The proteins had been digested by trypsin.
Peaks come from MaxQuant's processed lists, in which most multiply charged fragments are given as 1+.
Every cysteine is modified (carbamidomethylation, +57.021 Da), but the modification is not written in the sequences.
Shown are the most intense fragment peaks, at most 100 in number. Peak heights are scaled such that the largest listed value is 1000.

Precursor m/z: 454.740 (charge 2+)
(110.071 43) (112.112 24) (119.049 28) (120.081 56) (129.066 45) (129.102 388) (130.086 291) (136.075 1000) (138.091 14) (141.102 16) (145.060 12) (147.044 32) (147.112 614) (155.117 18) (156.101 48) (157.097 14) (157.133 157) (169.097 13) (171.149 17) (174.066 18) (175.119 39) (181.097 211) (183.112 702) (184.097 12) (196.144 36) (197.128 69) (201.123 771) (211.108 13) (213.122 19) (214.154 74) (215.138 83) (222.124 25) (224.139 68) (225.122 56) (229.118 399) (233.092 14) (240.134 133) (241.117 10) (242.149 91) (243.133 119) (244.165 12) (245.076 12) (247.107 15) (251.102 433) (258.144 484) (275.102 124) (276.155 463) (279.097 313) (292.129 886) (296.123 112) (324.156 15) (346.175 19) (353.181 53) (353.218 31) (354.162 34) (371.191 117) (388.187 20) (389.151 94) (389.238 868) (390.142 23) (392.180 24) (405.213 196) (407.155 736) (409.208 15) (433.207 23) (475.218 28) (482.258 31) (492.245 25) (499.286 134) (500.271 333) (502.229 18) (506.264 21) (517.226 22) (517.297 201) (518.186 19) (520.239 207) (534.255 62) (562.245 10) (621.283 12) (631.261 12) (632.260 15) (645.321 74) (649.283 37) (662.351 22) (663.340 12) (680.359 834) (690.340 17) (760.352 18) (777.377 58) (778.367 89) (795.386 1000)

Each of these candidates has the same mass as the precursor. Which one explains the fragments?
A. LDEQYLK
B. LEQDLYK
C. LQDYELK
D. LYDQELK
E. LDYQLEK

It is E, LDYQLEK. b and y ions with a match: 5 for A, 4 for B, 6 for C, 7 for D and 9 for E.

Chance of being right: 0.99
Peaks accounted for:
136.075 Y immonium
795.386 y6
292.129 internal YQ
389.238 y3
680.359 y5
201.123 a2
407.155 internal DYQ
147.112 y1
258.144 y2-H2O
276.155 y2
251.102 internal DY-CO
229.118 b2
129.102 y1-H2O
500.271 y4-NH3
279.097 internal DY
130.086 y1-NH3
520.239 b4
517.297 y4
405.213 internal YQL
499.286 y4-H2O
243.133 internal LE
371.191 internal QLE
242.149 internal QL
778.367 y6-NH3
215.138 internal LE-CO
214.154 internal QL-CO
534.255 internal YQLE
777.377 y6-H2O
225.122 internal LE-H2O
353.181 internal QLE-H2O
492.245 a4
392.180 b3
662.351 y5-H2O
502.229 b4-H2O
211.108 b2-H2O
663.340 y5-NH3